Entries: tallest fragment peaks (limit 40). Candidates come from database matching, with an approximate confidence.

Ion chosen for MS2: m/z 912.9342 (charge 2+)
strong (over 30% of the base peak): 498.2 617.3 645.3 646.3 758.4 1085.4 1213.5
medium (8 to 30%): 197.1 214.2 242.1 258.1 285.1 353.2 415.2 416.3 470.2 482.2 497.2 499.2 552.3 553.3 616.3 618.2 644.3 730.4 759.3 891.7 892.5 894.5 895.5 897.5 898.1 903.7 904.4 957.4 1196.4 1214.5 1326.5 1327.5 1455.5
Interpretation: no reliable match
Measured neutral mass: 1823.854 Da

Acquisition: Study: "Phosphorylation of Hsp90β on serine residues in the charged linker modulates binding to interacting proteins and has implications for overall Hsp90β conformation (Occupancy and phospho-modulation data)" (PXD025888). This sample is of Homo sapiens origin. Data acquired on Orbitrap Fusion. Fragment m/z values are accurate only to about 0.5.